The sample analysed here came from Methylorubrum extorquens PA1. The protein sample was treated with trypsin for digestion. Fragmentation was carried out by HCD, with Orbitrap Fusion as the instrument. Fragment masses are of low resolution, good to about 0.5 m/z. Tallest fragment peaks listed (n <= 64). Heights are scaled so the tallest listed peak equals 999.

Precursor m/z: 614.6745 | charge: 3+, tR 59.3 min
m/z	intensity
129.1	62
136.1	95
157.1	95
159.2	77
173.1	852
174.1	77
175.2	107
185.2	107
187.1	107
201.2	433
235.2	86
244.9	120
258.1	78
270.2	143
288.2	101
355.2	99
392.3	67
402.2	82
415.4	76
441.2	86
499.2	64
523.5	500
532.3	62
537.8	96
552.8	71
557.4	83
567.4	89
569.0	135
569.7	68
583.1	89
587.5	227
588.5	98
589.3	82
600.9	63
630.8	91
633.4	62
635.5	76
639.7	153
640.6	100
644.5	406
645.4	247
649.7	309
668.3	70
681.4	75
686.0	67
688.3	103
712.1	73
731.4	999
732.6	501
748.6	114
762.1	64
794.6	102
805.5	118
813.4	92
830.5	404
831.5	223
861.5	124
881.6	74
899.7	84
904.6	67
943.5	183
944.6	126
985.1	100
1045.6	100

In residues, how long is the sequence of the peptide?
It has 19 residues.

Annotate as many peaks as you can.
175.2  y1 +R
402.2  y3 +QV
644.5  y6 +GGQ
731.4  y7 +S
830.5  y8 +V
943.5  y9 +L
600.9  y12++ +GTV
649.7  y13++ +P
201.2  b2 +TV
288.2  b3 +S
157.1  y1-H2O
270.2  b3-H2O
681.4  b8-H2O
881.6  b10-H2O
712.1  b16-H2O++
173.1  a2
732.6  y7 M+1
831.5  y8 M+1
944.6  y9 M+1

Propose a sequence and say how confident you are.
TVSIGSPGTVLVSGGQQVR (0.99)